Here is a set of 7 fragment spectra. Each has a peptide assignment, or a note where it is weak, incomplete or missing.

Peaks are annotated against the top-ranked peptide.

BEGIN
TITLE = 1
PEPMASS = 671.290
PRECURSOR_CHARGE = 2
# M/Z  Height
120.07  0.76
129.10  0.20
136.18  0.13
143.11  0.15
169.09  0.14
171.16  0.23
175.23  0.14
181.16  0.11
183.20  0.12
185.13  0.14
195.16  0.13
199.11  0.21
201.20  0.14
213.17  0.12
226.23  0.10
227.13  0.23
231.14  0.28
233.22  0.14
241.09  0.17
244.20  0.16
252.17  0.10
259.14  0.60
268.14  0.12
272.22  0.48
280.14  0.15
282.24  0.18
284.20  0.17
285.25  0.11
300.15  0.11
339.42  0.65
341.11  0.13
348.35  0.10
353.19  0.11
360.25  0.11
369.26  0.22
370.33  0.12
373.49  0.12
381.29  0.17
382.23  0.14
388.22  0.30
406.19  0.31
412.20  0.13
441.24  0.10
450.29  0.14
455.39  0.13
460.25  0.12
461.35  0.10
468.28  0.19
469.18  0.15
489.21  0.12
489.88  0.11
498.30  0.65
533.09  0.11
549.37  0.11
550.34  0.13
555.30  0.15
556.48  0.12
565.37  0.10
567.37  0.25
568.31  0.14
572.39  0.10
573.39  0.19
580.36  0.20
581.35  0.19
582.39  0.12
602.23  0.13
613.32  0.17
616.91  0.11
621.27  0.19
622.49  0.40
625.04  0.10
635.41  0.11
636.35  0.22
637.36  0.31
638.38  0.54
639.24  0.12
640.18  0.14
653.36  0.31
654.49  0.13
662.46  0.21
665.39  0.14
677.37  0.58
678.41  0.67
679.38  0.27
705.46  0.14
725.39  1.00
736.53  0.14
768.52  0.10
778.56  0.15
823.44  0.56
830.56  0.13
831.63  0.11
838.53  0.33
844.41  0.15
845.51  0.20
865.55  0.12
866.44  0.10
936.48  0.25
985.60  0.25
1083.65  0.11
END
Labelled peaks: {"y1": 175.23, "y2": 272.22, "y4": 498.30, "y5": 665.39, "y7": 823.44, "y7^2": 412.20, "y8": 936.48, "y9": 1083.65, "b2": 259.14, "b3": 406.19, "b6": 677.37, "b7": 844.41, "y5-98": 567.37, "y6-98": 638.38, "y7-98": 725.39, "y8-98": 838.53, "y9-98": 985.60, "b2-18": 241.09, "b3-18": 388.22, "a2": 231.14, "prec-98^2": 622.49, "prec-18^2": 662.46, "Imm-F": 120.07, "y6-98 iso1": 639.24}
Proposed peptide: EEFLSAS(ph)PEPR (prob. 99%)
Calculated mass: 1340.5650 Da
Matched intensity: 42%
Bonds covered: 7 of 10
Protein match: Ankyrin repeat domain-containing protein 6 (ANKRD6, Q9Y2G4)

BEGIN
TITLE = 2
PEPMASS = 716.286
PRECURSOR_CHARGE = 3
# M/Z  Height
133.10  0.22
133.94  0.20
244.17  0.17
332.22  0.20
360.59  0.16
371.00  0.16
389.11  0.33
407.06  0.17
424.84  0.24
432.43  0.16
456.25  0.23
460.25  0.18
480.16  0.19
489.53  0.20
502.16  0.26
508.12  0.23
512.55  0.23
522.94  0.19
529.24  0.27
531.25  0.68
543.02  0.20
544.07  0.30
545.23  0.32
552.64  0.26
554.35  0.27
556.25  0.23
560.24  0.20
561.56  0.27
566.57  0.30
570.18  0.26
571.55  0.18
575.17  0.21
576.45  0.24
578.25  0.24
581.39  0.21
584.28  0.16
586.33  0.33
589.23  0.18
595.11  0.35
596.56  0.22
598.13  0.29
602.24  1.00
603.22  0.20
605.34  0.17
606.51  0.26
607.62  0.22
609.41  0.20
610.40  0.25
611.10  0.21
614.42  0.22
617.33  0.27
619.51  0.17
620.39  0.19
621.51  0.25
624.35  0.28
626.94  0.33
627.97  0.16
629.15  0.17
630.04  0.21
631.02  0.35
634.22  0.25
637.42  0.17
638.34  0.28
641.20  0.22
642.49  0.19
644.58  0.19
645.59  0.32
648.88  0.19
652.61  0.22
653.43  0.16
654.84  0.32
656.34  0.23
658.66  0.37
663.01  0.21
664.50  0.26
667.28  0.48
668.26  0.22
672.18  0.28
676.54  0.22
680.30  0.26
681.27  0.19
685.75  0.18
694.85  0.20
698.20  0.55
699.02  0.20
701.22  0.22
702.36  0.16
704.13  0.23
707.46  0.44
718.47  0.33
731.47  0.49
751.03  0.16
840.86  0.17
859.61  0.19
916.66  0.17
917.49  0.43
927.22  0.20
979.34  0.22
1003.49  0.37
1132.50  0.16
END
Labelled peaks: {"y4": 332.22, "y5": 389.11, "y6": 460.25, "y7": 531.25, "y8": 602.24, "y9": 731.47, "y11": 917.49, "b5": 617.33, "b6": 718.47, "b11^2": 644.58, "b9-98": 1003.49, "b10-98": 1132.50, "b17-98^2": 859.61, "y8 iso1": 603.22}
Proposed peptide: SDREETES(ph)SEGEEAAAGGGAK (prob. 40%) or S(ph)DREETESSEGEEAAAGGGAK (prob. 30%) or SDREET(ph)ESSEGEEAAAGGGAK (prob. 15%) or SDREETESS(ph)EGEEAAAGGGAK (prob. 5%)
Localization is not certain.
Protein match: Ceramide synthase 2 (CERS2, Q96G23)

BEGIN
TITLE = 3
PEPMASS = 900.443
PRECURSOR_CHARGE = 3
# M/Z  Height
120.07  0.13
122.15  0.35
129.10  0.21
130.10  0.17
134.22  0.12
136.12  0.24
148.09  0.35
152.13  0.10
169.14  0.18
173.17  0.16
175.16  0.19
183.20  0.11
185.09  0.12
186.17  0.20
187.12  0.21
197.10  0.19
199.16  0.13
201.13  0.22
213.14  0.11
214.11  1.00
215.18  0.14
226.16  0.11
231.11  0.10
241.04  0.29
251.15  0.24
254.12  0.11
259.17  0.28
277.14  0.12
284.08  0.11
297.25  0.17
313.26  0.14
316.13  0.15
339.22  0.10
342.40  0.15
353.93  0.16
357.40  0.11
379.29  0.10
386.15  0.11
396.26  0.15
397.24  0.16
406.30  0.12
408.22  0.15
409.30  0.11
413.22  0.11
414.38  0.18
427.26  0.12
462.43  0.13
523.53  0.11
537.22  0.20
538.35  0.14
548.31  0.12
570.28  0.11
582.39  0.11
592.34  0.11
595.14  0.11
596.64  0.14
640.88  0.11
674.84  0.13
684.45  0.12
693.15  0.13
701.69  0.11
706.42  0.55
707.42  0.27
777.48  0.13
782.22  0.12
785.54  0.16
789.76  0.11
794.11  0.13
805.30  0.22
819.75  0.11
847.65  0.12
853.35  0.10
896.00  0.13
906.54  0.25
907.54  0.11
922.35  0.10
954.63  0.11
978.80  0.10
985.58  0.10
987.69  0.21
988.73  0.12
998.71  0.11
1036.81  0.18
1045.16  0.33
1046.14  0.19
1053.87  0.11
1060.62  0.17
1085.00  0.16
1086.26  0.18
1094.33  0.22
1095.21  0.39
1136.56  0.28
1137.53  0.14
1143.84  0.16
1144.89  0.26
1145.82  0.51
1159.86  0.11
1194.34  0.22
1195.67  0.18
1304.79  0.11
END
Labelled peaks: {"y1": 175.16, "y6": 706.42, "y7": 805.30, "y8": 906.54, "y10": 1136.56, "y18^2": 1036.81, "y19^2": 1094.33, "y20^2": 1143.84, "y21^2": 1194.34, "b2": 214.11, "b3": 313.26, "b9": 1060.62, "y5-17": 592.34, "y18-98^2": 987.69, "y19-98^2": 1045.16, "b2-17": 197.10, "b4-17": 397.24, "a2": 186.17, "b4-18 or b7^2": 396.26, "Imm-F": 120.07, "Imm-Y": 136.12, "y6 iso1": 707.42, "y8 iso1": 907.54, "y10 iso1": 1137.53}
Proposed peptide: VNVTVDYIRPAS(ph)PATETVPAFSER (prob. 98%)
Calculated mass: 2698.3004 Da
Matched intensity: 33%
Bonds covered: 11 of 23
Protein match: Staphylococcal nuclease domain-containing protein 1 (SND1, Q7KZF4)

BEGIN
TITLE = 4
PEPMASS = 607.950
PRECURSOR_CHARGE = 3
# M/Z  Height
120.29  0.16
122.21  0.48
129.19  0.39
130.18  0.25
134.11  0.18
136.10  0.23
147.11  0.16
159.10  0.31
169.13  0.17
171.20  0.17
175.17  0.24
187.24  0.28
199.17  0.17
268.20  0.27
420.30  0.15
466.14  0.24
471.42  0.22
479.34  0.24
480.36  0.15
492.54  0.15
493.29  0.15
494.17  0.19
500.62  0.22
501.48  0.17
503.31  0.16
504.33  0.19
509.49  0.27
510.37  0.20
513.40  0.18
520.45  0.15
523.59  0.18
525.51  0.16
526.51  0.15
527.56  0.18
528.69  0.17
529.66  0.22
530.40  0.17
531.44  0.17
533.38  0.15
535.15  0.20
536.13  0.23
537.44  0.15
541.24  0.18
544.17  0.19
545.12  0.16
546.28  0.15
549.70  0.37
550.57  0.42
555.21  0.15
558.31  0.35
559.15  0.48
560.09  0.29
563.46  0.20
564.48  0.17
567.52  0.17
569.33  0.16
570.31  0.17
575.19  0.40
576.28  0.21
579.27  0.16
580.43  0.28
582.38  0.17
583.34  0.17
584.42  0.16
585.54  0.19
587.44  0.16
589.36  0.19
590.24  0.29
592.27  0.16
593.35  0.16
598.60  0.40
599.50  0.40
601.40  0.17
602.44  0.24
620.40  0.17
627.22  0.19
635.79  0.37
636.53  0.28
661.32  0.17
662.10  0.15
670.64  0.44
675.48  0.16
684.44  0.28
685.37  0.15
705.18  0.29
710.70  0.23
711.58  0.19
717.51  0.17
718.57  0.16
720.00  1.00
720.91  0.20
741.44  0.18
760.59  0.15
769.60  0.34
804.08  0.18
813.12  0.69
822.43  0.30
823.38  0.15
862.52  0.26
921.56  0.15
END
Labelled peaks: {"y1": 175.17, "y5": 533.38, "y6": 620.40, "y8": 822.43, "y9": 921.56, "y11^2": 587.44, "y12^2": 635.79, "b2": 187.24, "y16-98^2": 813.12, "b2-18": 169.13, "a2": 159.10, "y8 iso1": 823.38}
Proposed peptide: VSVVS(ph)PDHVSDSTVSAR (prob. 98%)
Calculated mass: 1820.8306 Da
Matched intensity: 14%
Bonds covered: 8 of 16
Protein match: CRACD-like protein (CRACDL, Q6NV74)

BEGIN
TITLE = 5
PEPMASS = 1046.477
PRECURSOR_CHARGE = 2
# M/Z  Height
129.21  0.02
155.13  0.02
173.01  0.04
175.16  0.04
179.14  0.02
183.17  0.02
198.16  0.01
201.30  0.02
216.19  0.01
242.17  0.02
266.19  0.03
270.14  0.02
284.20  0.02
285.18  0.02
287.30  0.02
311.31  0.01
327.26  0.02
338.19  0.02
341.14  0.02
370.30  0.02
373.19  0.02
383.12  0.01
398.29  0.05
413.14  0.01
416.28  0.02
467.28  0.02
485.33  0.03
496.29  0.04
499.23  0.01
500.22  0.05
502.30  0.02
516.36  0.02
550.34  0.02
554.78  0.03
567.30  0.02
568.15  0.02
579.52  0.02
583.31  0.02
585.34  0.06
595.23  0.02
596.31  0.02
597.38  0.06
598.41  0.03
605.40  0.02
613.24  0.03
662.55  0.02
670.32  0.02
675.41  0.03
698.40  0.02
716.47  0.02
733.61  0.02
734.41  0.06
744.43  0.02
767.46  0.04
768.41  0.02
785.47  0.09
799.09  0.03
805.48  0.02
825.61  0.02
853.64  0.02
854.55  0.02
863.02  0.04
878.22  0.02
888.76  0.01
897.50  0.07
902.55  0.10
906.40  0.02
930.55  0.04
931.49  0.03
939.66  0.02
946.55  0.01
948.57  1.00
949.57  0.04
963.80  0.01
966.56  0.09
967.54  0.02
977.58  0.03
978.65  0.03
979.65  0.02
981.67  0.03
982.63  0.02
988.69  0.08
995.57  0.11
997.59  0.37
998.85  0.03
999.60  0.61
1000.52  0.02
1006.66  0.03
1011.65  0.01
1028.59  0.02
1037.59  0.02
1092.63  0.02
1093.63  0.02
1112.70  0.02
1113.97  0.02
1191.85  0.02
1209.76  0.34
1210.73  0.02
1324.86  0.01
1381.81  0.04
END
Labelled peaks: {"y1": 175.16, "y4": 496.29, "y5": 597.38, "y6": 734.41, "y7": 805.48, "y8": 902.55, "y9": 999.60, "y11": 1209.76, "y11^2": 605.40, "y13": 1381.81, "b2": 201.30, "b7": 768.41, "b10": 1093.63, "y6-18": 716.47, "y9-18": 981.67, "y11-18": 1191.85, "y17-98^2": 897.50, "b3-18": 270.14, "b4-18": 398.29, "b5-98": 485.33, "b6-98": 613.24, "b7-98": 670.32, "b8-98": 785.47, "b10-98": 995.57, "b11-98": 1092.63, "prec-98^2": 997.59, "y5 iso1": 598.41, "y9 iso1": 1000.52, "y11 iso1": 1210.73}
Proposed peptide: SLSQS(ph)QGDPLPPAHTGTYR (prob. 55%) or SLS(ph)QSQGDPLPPAHTGTYR (prob. 35%) or S(ph)LSQSQGDPLPPAHTGTYR (prob. 10%)
Localization is not certain.
Protein match: Catenin delta-2 (CTNND2, Q9UQB3)

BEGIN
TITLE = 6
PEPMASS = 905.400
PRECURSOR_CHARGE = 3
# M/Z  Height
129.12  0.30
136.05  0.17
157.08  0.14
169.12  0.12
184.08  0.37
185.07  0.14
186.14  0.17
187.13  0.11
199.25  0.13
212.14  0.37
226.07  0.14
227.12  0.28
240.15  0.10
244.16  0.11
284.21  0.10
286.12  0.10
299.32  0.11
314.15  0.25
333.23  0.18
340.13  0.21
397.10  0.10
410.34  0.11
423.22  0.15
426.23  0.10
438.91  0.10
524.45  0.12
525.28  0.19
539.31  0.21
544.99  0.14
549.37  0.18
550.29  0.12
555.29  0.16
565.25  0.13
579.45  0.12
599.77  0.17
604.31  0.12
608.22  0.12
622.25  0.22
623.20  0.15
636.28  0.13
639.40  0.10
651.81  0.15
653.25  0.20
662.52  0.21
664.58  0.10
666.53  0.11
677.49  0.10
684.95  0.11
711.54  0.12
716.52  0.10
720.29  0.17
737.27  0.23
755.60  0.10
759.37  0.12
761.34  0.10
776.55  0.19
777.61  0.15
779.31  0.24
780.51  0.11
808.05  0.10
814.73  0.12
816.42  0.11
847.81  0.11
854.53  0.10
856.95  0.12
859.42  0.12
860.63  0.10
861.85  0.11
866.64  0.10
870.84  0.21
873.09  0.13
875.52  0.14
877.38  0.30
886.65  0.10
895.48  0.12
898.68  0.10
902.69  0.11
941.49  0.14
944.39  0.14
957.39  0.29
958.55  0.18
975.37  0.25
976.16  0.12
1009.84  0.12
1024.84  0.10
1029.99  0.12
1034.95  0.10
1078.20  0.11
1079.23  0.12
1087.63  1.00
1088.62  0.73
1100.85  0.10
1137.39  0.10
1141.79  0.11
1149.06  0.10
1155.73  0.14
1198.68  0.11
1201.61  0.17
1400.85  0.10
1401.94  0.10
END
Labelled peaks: {"y2": 333.23, "y4": 549.37, "y5": 662.52, "y6": 776.55, "y7": 875.52, "y9": 1087.63, "y12": 1400.85, "y15^2": 870.84, "b4": 539.31, "b5": 720.29, "b8": 975.37, "b10": 1201.61, "y10-17": 1198.68, "b5-98": 622.25, "b8-98": 877.38, "b8-18": 957.39, "b20-98^2": 1078.20, "a1 or y1-18": 129.12, "prec-98^3": 873.09, "b8-18 iso1": 958.55, "y12 iso1": 1401.94}
Proposed peptide: RQS(ph)ST(ph)PSAPELGQQPDVNISEWK (prob. 40%) or RQSS(ph)T(ph)PSAPELGQQPDVNISEWK (prob. 35%) or RQS(ph)S(ph)TPSAPELGQQPDVNISEWK (prob. 10%)
Localization is not certain.
Protein match: Phosphorylase b kinase regulatory subunit beta (PHKB, Q93100)

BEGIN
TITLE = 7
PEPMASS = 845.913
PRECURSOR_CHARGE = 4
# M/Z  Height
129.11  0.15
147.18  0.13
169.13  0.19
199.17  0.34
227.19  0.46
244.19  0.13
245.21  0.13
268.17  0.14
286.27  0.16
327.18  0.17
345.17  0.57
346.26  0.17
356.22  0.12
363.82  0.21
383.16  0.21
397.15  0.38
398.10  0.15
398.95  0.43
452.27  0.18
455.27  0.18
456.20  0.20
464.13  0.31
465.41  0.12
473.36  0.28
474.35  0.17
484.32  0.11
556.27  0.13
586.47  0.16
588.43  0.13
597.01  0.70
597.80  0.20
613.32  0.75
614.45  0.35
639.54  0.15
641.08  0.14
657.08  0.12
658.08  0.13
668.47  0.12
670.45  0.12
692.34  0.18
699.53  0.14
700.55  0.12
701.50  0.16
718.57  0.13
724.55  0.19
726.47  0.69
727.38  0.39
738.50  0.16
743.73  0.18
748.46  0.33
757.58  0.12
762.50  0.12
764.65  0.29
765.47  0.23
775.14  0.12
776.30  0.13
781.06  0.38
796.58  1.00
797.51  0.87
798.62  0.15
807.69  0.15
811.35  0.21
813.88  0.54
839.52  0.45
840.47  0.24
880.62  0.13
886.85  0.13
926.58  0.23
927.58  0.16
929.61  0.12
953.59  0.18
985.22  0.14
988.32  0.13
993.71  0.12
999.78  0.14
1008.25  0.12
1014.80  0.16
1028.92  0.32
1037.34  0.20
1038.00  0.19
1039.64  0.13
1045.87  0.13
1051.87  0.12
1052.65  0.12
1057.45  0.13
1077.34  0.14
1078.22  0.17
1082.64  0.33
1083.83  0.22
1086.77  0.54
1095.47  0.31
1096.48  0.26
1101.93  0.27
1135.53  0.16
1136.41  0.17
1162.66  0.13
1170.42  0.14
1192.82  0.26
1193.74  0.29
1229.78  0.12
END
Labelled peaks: {"y1": 147.18, "y3": 345.17, "y4": 473.36, "y5": 586.47, "y6": 699.53, "y7": 796.58, "y7^2": 398.95, "y12": 1192.82, "y12^2": 597.01, "y18^2": 880.62, "y20^2": 988.32, "y21^2": 1052.65, "b4": 356.22, "b7": 613.32, "b8": 726.47, "b8^2": 363.82, "b9": 839.52, "b10": 926.58, "b10^2": 464.13, "b13^2": 639.54, "y4-18": 455.27, "b3-17": 268.17, "b12-98": 1082.64, "b16-98^2": 762.50, "a1 or y1-18": 129.11, "b22^2 or y11": 1095.47, "b7 iso1": 614.45, "b8 iso1": 727.38, "b9 iso1": 840.47, "b10 iso1": 927.58, "b12-98 iso1": 1083.83}
Proposed peptide: RGAAAADLLSSS(ph)PESQHGGTQSPGGGQPLLQPTK (prob. 65%) or RGAAAADLLSS(ph)SPESQHGGTQSPGGGQPLLQPTK (prob. 25%) or RGAAAADLLS(ph)SSPESQHGGTQSPGGGQPLLQPTK (prob. 5%)
Localization is not certain.
Protein match: Tyrosine-protein phosphatase non-receptor type 23 (PTPN23, Q9H3S7)

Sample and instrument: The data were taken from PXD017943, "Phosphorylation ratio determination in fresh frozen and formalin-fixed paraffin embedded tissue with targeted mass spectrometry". The biological source of the sample is Homo sapiens. MS used: Orbitrap Fusion Lumos. Low-resolution MS/MS; allow 0.5 m/z on fragment masses.